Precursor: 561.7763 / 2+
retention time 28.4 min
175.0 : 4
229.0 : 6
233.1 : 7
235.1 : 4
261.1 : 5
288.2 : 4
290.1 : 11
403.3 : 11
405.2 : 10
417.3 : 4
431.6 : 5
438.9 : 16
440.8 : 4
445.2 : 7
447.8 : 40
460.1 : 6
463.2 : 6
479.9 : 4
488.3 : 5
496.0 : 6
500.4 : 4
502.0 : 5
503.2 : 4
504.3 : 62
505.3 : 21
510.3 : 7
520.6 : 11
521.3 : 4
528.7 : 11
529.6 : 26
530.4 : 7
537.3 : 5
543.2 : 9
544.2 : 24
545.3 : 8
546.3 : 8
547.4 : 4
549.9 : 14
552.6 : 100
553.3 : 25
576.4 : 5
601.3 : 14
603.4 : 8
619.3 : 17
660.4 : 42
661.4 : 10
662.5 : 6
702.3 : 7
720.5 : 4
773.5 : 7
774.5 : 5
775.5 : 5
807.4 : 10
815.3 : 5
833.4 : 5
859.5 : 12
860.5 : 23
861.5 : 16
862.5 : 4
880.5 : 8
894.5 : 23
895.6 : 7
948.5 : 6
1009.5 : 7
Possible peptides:
#1 LDSM[Oxidation]GVTIDR, 0.99
Explained intensity: 58%
Cleavages seen: 9 of 9
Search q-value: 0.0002
Order not shown by the fragments: none
Labelled peaks: 175.0 is y1 +R, 290.1 is y2 +D, 403.3 is y3 +I, 504.3 is y4 +T, 603.4 is y5 +V, 660.4 is y6 +G, 807.4 is y7 +M[Oxidation], 894.5 is y8 +S, 447.8 is y8 2+, 1009.5 is y9 +D, 229.0 is b2 +LD, 463.2 is b4 +SM[Oxidation], 619.3 is b6 +GV, 720.5 is b7 +T, 833.4 is b8 +I, 948.5 is b9 +D, 438.9 is y8-H2O 2+, 445.2 is b4-H2O, 601.3 is b6-H2O, 702.3 is b7-H2O, 815.3 is b8-H2O, 288.2 is a3, 552.6 is precursor-H2O 2+, 505.3 is y4 iso1, 661.4 is y6 iso1, 895.6 is y8 iso1

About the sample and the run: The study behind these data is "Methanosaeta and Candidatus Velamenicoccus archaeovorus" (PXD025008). Experimental condition: run type: fraction series; organism: Methanosaeta and Candidatus Velamenicoccus archaeovorus (enrichment culture); material: cells; medium: methanogenic medium with limonene as carbon source; extract: 10 000 S pellet (10kS cells); fraction: gel slice 02. Proteins were subjected to digestion with trypsin. The instrument in this experiment was LTQ Orbitrap Velos; ions were fragmented by CID. Expect fragment mass errors of up to 0.5 m/z.